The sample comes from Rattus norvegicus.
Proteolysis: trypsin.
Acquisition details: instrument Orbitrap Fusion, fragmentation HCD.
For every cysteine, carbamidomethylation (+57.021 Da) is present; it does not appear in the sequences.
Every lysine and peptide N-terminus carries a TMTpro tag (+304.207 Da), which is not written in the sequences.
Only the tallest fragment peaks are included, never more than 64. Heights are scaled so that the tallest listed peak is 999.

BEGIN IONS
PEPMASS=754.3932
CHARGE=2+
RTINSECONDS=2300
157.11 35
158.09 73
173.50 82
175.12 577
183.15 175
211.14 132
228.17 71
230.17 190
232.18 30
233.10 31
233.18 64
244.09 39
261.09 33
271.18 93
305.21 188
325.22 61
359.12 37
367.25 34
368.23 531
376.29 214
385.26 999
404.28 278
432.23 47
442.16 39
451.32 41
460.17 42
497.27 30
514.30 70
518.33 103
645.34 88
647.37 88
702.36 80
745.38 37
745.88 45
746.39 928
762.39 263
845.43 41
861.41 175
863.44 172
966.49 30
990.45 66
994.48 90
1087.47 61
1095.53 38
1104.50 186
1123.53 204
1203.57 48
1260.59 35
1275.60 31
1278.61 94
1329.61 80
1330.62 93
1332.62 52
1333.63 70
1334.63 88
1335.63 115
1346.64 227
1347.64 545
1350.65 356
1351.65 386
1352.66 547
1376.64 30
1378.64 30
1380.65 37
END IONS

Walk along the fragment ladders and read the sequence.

Precursor at m/z 754.3932 and 2+, hence neutral mass 1506.772 Da.

y series, C-terminal residue first, counted from water plus a proton (19.018):
y1 175.12: +156.10 = R
y3 385.26: +210.14 = tentatively L/I + P, order unknown
y4 514.30: +129.04 = E
y5 645.34: +131.04 = M
y6 746.39: +101.05 = T
y7 861.41: +115.02 = D
y8 990.45: +129.04 = E
y9 1104.50: +114.05 = N
Spacing between the final y ion and MH+: 403.28 = V with the terminal +304.21

b series read N-terminus first; origin at a proton (1.007):
b1 404.28: +403.27 = V with the terminal +304.21
b2 518.33: +114.05 = N
b3 647.37: +129.04 = E
b4 762.39: +115.02 = D
b5 863.44: +101.05 = T
b6 994.48: +131.04 = M
b7 1123.53: +129.05 = E
What remains between the final b ion and the whole peptide (MH+, less water)? 366.24 = a stretch of undetermined residues

Result: VNEDTME{210.14}R, incomplete where a mass is shown.

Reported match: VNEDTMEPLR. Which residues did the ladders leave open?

210.14 Da is PL, whose residues add up to 210.137.
Whole peptide: calculated 1506.767 Da, measured 1506.772.

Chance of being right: 0.99
Explained peaks:
m/z 175.12: y1
m/z 385.26: y3
m/z 514.30: y4
m/z 645.34: y5
m/z 746.39: y6
m/z 861.41: y7
m/z 990.45: y8
m/z 1104.50: y9
m/z 404.28: b1
m/z 518.33: b2
m/z 647.37: b3
m/z 762.39: b4
m/z 863.44: b5
m/z 994.48: b6
m/z 1123.53: b7
m/z 157.11: y1-H2O
m/z 158.09: y1-NH3
m/z 271.18: y2-NH3
m/z 367.25: y3-H2O
m/z 368.23: y3-NH3
m/z 497.27: y4-NH3
m/z 1087.47: y9-NH3
m/z 845.43: b5-H2O
m/z 376.29: a1
m/z 966.49: a6
m/z 1095.53: a7
m/z 745.38: parent-H2O++
m/z 745.88: parent-NH3++
m/z 183.15: int(PL-CO)
m/z 211.14: int(PL)
m/z 233.10: int(TM)
m/z 244.09: int(NE)
m/z 261.09: int(ME)
m/z 359.12: int(NED)
m/z 460.17: int(NEDT)
m/z 305.21: whole tag